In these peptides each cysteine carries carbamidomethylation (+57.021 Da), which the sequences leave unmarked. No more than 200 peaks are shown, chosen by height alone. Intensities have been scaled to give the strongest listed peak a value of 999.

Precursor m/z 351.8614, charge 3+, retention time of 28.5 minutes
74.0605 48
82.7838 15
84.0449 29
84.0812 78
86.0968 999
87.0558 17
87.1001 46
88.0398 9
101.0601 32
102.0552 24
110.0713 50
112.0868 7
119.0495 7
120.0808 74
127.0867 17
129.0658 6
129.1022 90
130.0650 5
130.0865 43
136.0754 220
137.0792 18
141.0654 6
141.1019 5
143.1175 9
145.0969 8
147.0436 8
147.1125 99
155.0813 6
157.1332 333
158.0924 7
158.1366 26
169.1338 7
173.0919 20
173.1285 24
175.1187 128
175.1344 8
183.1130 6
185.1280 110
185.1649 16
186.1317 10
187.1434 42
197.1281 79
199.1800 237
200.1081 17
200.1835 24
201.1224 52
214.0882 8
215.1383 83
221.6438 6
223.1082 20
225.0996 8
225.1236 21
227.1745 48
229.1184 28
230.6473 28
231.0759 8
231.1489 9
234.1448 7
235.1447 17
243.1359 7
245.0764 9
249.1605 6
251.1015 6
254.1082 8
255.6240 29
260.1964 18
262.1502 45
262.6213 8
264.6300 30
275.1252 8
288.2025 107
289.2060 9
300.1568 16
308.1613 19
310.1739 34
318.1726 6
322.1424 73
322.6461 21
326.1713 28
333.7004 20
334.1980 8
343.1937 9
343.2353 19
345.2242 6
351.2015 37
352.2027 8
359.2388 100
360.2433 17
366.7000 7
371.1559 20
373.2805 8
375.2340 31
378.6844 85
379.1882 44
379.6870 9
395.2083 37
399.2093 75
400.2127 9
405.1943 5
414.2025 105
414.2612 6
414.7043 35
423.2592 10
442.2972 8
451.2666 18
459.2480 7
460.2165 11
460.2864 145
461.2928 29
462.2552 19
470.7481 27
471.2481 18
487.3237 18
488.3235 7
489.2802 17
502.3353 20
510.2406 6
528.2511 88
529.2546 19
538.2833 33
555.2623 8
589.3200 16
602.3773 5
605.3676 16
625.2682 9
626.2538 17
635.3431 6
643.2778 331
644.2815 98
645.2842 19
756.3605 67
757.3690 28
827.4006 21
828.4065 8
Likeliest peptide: LLAIDEHSR
Est. probability: 0.99
Mass error: +0.9 ppm | Share of listed intensity explained: 62%
What each peak is:
175.1187  y1
262.1502  y2
399.2093  y3
200.1081  y3^2
528.2511  y4
264.6300  y4^2
643.2778  y5
322.1424  y5^2
756.3605  y6
378.6844  y6^2
827.4006  y7
414.2025  y7^2
470.7481  y8^2
227.1745  b2
158.0924  y1-17
510.2406  y4-18
255.6240  y4-18^2
625.2682  y5-18
626.2538  y5-17
405.1943  y7-18^2
199.1800  a2
157.1332  LA-28 internal
185.1280  LA internal
201.1224  ID-28 internal
225.0996  HS internal
229.1184  ID internal
245.0764  DE internal
300.1568  AID internal
84.0449  imm(E-18)
86.0968  imm(L/I)
88.0398  imm(D)
102.0552  imm(E)
110.0713  imm(H)
112.0868  imm(R-17)
87.1001  imm(L/I) isotope
158.1366  LA-28 internal isotope
186.1317  LA internal isotope
200.1835  a2 isotope
322.6461  y5^2 isotope
379.1882  y6^2 isotope
379.6870  y6^2 2nd isotope
400.2127  y3 isotope
414.7043  y7^2 isotope
471.2481  y8^2 isotope
529.2546  y4 isotope
644.2815  y5 isotope
645.2842  y5 2nd isotope
757.3690  y6 isotope
828.4065  y7 isotope

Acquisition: Sample species: Nasonia vitripennis. The protein sample was treated with trypsin for digestion. Recorded on Q Exactive HF.